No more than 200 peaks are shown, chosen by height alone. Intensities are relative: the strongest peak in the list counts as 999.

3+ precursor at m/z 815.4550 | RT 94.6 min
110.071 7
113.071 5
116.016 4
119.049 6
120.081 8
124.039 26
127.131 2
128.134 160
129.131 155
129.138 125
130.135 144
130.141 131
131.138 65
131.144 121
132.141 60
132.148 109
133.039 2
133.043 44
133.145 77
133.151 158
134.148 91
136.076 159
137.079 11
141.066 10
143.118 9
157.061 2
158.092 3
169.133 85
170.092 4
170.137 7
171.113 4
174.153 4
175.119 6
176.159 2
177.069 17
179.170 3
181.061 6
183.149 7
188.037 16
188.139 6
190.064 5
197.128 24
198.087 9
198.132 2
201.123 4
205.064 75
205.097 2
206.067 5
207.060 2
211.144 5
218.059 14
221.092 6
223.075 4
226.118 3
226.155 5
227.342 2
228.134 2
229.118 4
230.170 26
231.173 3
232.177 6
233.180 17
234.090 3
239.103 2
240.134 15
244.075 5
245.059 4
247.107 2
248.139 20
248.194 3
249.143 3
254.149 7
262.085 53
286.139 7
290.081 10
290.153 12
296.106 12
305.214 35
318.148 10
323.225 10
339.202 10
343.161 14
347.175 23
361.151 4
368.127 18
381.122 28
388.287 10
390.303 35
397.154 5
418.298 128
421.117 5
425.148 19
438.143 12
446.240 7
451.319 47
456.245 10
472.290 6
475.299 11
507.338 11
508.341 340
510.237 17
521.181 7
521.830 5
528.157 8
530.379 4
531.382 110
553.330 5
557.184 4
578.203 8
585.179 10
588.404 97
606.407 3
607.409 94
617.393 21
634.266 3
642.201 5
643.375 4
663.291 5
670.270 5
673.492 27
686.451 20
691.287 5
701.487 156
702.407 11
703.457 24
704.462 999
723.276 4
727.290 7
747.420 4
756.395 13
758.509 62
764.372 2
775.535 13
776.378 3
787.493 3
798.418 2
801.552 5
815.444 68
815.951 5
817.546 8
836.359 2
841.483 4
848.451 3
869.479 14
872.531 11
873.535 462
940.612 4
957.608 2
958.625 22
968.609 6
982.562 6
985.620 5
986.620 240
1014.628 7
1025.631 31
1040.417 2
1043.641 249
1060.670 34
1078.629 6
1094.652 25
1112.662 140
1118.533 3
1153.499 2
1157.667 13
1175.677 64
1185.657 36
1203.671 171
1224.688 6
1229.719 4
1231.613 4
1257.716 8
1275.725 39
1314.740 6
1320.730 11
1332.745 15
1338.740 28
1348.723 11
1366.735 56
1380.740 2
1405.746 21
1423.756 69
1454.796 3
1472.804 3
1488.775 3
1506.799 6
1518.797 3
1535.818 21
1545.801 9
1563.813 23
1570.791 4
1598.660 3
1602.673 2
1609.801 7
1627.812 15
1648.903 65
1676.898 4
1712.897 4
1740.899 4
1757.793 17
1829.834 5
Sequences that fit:
1. [TMTpro]-ILGLGDLGC[Carbamidomethyl]YGM[Oxidation]GIPVGK[TMTpro], 99%
PTMs: a TMTpro tag on the N-terminus, carbamidomethylation on C9, oxidation on M12 and a TMTpro tag on K18
Chemical formula: C97[13C]14H184N22[15N]4O30S2
Calculated mass: 2443.3464 Da
Error: -1.3 ppm
Explained intensity: 83%
Backbone bonds with an ion: 17 of 17
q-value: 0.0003
Measured neutral mass: 2443.343 Da
Residues whose order the peaks leave open: none
Identified fragments: y1 +K[TMTpro] (451.32), y2 +G (508.34), y3 +V (607.41), y4 +P (704.46), y5 +I (817.55), y8 +GM[Oxidation]G (1078.63), b1 +[TMTpro]-I (418.30), b2 +L (531.38), b3 +G (588.40), b4 +L (701.49), b5 +G (758.51), b6 +D (873.54), b7 +L (986.62), b8 +G (1043.64), b9 +C[Carbamidomethyl] (1203.67), b10 +Y (1366.74), b11 +G (1423.76), b12 +M[Oxidation] (1570.79), b13 +G (1627.81), b14 +I (1740.90), y4-18 (686.45), y7-64 (957.61), y8-64 (1014.63), b7-18 (968.61), b8-18 (1025.63), b9-18 (1185.66), b10-18 (1348.72), b11-18 (1405.75), b12-64 (1506.80), b13-64 (1563.81), b13-18 (1609.80), b14-64 (1676.90), a1 (390.30), a4 (673.49), a7 (958.63), a9 (1175.68), a10 (1338.74), a14 (1712.90), int(LG-28) (143.12), int(PV-28) (169.13), int(LG) (171.11), int(GM[Oxidation]-28) (177.07), int(IP-28) (183.15), int(GC[Carbamidomethyl]-28) (190.06), int(PV) (197.13), int(DL-28) (201.12), int(GM[Oxidation]) (205.06), int(IP) (211.14), int(GC[Carbamidomethyl]) (218.06), int(YG) (221.09), int(GLG) (228.13), int(DL) (229.12), int(PVG) (254.15), int(GM[Oxidation]G) (262.09), int(LGD) (286.14), int(M[Oxidation]GI) (318.15), int(GLGD) (343.16), int(YGM[Oxidation]) (368.13), int(GC[Carbamidomethyl]Y) (381.12), int(YGM[Oxidation]G) (425.15), int(GC[Carbamidomethyl]YG) (438.14), int(C[Carbamidomethyl]YGM[Oxidation]) (528.16), immonium C(cam) (133.04), immonium Y (136.08), cleaved tag (305.21), tag reporter (127.13), tag reporter (128.13), tag reporter (129.13), tag reporter (129.14), tag reporter (130.14), tag reporter (130.14), tag reporter (131.14), tag reporter (131.14), tag reporter (132.14), tag reporter (132.15), tag reporter (133.15), tag reporter (133.15), tag reporter (134.15), immonium Y 13C (137.08), int(PV-28) 13C (170.14), int(PV) 13C (198.13), int(GM[Oxidation]) 13C (206.07)

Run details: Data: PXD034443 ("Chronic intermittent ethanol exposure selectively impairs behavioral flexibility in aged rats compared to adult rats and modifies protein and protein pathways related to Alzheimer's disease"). The biological material was derived from Rattus norvegicus. Experimental condition: material: hippocampus; time: aged (70 weeks old at start); tmt mix: ethanol gavage and water gavage rats; fraction: 18. Digested with trypsin. Spectra were acquired on Q Exactive HF.